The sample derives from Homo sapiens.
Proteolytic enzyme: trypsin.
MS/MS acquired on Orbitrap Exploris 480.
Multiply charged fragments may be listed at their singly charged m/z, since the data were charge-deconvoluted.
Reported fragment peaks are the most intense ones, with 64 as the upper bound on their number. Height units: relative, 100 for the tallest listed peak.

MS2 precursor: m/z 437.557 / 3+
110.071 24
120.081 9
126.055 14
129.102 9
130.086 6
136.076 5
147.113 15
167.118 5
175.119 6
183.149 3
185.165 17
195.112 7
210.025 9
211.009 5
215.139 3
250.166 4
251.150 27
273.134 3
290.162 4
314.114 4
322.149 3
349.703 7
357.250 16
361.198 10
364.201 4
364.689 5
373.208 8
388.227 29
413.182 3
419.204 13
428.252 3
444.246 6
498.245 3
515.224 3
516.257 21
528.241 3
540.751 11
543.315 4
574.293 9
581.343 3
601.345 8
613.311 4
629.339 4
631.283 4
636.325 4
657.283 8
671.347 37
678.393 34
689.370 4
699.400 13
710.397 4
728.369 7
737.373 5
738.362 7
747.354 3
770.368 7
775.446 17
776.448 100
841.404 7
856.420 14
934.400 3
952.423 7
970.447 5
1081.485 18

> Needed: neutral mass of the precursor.
Using (m/z − 1.00728) × 3, the mass is 1309.649 Da.

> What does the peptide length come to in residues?
Residues: 11.

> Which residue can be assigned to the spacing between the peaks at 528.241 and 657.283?
The residue mass of glutamate (E) is 129.043, which matches the gap of 129.042.

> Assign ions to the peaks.
immonium H = 110.071, b9-H2O^2+ = 516.257, y9-NH3 = 1081.485, a2 = 185.165, y1 = 147.113, y9-H2O^2+ = 540.751, y1-H2O = 129.102, y5 = 657.283, y7 = 841.404, y6 = 770.368, y1-NH3 = 130.086, y8 = 970.447, y4 = 528.241

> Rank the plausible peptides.
VIQEALEEHDK [99%]

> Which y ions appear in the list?
y1, y4, y5, y6, y7 and y8.

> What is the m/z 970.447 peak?
Assignment for m/z 970.447: y8, i.e. the last 8 residues (EALEEHDK), charge 1+.

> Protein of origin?
Reticulocalbin-2 (RCN2, Q14257), residues 190 to 200.